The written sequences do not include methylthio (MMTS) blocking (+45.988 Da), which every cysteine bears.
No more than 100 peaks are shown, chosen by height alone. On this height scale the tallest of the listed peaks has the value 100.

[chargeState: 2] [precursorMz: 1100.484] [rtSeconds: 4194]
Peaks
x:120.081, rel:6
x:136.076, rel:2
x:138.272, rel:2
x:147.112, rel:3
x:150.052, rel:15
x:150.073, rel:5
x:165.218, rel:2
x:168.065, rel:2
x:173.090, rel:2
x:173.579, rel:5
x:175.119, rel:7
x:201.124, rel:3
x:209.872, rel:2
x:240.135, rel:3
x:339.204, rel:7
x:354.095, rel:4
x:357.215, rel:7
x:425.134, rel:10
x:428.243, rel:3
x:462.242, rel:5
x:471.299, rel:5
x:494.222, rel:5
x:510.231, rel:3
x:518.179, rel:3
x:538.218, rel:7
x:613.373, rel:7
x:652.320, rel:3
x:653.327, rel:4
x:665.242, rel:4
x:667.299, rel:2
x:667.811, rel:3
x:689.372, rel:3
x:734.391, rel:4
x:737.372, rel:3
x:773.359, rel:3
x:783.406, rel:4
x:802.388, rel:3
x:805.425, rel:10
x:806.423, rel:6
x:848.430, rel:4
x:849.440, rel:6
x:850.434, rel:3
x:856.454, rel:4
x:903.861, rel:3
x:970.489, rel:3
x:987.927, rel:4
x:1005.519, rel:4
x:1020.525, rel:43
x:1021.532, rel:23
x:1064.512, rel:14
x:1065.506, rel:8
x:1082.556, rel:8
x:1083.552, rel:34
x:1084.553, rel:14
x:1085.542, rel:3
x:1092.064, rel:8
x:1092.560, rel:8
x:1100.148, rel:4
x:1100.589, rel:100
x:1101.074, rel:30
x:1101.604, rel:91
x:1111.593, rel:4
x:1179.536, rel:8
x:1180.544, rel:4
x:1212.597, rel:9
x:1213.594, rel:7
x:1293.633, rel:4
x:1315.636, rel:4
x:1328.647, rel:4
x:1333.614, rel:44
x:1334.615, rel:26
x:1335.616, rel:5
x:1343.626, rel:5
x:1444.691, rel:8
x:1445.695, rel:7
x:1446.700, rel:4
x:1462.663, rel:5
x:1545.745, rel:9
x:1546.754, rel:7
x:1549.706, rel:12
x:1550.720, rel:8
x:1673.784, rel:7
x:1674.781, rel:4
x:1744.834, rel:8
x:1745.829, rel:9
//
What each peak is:
| m/z | ion |
|---|---|
| 1333.614 | y15 |
| 1334.615 | y15 iso1 |
| 1064.512 | y12 |
| 1549.706 | y17 |
| 805.425 | y9 |
| 425.134 | internal GCFA |
| 1179.536 | y13 |
| 1065.506 | y12 iso1 |
| 1550.720 | y17 iso1 |
| 175.119 | y1 |
| 538.218 | b5 |
| 120.081 | immonium F |
| 806.423 | y9 iso1 |
| 1335.616 | y15 iso2 |
| 1462.663 | y16 |
| 1180.544 | y13 iso1 |
| 354.095 | internal GCF |
| 734.391 | y8 |
| 667.299 | y15^2 |
Candidate: IGCFALSEPGN[Deamidated]GSDAGAASTTAR, 90%
PTMs: deamidation on N11; Formula: C89H142N26O35S2; Bonds covered: 9 of 22; Taxon: Mus musculus; Measured neutral mass: 2198.953 Da

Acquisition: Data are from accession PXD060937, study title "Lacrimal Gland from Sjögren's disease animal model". Taxon: Mus musculus. Recorded for this sample: material: lacrimal gland; strain: BALB/c; health: healthy control; time: 38 weeks of age; extract: urea lysate, S-Trap tryptic digest. The peptides result from digestion with trypsin. For these measurements the instrument was Orbitrap Fusion ETD and fragmentation was done by HCD.